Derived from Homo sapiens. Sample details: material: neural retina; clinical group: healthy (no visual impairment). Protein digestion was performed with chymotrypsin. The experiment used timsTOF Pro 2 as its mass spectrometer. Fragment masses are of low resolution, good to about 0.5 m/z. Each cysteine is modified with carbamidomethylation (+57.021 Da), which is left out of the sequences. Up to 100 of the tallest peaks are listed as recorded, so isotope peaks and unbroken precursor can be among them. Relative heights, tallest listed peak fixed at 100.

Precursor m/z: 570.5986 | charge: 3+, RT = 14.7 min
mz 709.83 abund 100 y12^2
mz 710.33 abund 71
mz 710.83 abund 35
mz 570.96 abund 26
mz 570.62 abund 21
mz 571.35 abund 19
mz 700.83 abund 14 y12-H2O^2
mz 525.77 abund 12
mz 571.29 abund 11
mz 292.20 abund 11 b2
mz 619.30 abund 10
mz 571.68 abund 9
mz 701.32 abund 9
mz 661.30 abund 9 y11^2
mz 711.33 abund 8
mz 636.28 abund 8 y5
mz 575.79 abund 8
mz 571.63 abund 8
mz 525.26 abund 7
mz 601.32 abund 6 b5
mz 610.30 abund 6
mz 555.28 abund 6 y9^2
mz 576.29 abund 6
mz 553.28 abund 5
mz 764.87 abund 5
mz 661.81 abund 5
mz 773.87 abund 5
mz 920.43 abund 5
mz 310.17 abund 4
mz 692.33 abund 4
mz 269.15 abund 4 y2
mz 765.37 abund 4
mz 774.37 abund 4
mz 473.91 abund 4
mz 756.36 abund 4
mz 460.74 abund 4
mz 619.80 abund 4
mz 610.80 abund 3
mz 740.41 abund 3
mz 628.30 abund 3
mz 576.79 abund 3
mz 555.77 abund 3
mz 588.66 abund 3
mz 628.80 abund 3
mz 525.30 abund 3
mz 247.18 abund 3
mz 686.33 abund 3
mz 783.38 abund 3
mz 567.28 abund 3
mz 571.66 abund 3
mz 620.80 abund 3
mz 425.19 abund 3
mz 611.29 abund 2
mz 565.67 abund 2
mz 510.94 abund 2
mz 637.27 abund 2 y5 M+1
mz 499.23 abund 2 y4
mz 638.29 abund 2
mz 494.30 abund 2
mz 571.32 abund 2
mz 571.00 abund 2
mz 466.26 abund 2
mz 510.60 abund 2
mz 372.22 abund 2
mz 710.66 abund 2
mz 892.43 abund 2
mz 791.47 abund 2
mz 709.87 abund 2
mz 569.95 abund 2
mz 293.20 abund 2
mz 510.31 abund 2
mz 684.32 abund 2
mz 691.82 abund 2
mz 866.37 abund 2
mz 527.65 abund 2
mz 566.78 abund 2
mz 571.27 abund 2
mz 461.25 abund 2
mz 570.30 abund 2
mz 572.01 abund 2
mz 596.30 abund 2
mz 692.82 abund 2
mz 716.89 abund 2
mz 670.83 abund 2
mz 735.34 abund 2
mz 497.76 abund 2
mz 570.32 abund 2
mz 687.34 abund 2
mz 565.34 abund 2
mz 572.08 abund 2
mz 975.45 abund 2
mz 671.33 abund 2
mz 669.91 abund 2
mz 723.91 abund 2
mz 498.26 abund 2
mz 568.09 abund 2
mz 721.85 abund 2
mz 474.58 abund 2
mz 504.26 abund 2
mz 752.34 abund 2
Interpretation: YKPPDDKMVHETSY
Confidence: 99%
Other possibilities: n/a
Calculated mass: 1708.7767 Da | Error: -1.6 ppm | Explained intensity: 26% | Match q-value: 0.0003 | Protein: Microtubule-associated protein 6 (MAP6, Q96JE9) | Location: 323-336 | Stretches of unproven order: Y1-K2, P4-D5, D6-V9, E11-T12, S13-Y14